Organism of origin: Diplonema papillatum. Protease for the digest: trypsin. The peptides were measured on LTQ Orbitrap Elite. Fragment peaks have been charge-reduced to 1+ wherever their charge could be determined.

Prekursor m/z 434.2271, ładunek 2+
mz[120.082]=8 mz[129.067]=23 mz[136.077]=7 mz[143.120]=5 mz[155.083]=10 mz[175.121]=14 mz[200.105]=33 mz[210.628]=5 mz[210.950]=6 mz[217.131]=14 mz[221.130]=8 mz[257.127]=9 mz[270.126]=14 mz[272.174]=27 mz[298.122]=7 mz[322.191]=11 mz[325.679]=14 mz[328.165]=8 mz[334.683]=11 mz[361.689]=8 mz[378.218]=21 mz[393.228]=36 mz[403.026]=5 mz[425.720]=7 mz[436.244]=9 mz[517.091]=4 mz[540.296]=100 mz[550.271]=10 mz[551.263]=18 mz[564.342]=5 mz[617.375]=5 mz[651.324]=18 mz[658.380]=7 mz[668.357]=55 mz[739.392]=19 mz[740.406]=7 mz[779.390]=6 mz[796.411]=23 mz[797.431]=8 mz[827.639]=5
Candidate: AGAQFAFR
How sure: confident
Mass error: -0.3 ppm; Bonds covered: 7 of 7; Protein match: Malate dehydrogenase (A0A0B6VM41); Protein positions: 231-238; Observed mass: 866.440 Da; Cleavage: one end was not made by the enzyme
Annotated peaks:
mz[120.082]=8[imm. F] mz[129.067]=23[b2] mz[136.077]=7[n/a] mz[143.120]=5[n/a] mz[155.083]=10[n/a] mz[175.121]=14[y1] mz[200.105]=33[b3] mz[210.628]=5[n/a] mz[210.950]=6[n/a] mz[217.131]=14[n/a] mz[221.130]=8[n/a] mz[257.127]=9[internal-GAQ] mz[270.126]=14[n/a] mz[272.174]=27[n/a] mz[298.122]=7[n/a] mz[322.191]=11[y2] mz[325.679]=14[n/a] mz[328.165]=8[b4] mz[334.683]=11[y5^2] mz[361.689]=8[y6-NH3^2] mz[378.218]=21[n/a] mz[393.228]=36[y3] mz[403.026]=5[n/a] mz[425.720]=7[precursor-NH3^2] mz[436.244]=9[n/a] mz[517.091]=4[n/a] mz[540.296]=100[y4] mz[550.271]=10[n/a] mz[551.263]=18[n/a] mz[564.342]=5[n/a] mz[617.375]=5[n/a] mz[651.324]=18[n/a] mz[658.380]=7[n/a] mz[668.357]=55[y5] mz[739.392]=19[y6] mz[740.406]=7[n/a] mz[779.390]=6[y7-NH3] mz[796.411]=23[y7] mz[797.431]=8[n/a] mz[827.639]=5[n/a]